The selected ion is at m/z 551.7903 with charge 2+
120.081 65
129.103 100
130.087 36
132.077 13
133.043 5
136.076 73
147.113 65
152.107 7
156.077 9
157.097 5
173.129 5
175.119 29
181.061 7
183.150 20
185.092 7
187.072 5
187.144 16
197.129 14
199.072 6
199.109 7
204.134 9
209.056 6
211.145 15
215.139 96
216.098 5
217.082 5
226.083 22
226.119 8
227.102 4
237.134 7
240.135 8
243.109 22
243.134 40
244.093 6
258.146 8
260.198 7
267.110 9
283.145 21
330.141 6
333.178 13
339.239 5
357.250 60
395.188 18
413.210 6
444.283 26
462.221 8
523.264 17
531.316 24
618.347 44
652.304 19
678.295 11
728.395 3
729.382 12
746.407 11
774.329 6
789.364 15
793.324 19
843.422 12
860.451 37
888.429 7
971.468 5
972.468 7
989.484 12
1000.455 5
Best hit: LENQSSSPIK [0.99]
Mods: none
Molecular formula: C46H79N13O18
Precursor mass error: -0.5 ppm
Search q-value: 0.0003
Measured neutral mass: 1101.566 Da
Stretches of unproven order: none
Fragment assignments:
147.11,y1
260.20,y2
357.25,y3
444.28,y4
531.32,y5
618.35,y6
746.41,y7
860.45,y8
989.48,y9
243.13,b2
129.10,y1-H2O
130.09,y1-NH3
339.24,y3-H2O
728.40,y7-H2O
729.38,y7-NH3
843.42,y8-NH3
972.47,y9-NH3
215.14,a2
157.10,internal-SP-CO
183.15,internal-PI-CO
185.09,internal-SP
211.15,internal-PI
216.10,internal-QS
226.08,internal-EN-H2O
243.11,internal-NQ
244.09,internal-EN
330.14,internal-NQS
Probable co-eluting peptide: FYDSEEGEK/2 at m/z 552.23, with y3 333.18, y4 462.22, y6 678.30, y7 793.32

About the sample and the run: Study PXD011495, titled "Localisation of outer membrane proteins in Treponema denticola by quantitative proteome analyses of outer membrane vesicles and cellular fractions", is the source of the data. Organism: Treponema denticola ATCC 35405. Recorded for this sample: strain: ATCC 35405. The peptides come from proteins digested with trypsin. Setup: Q Exactive, HCD.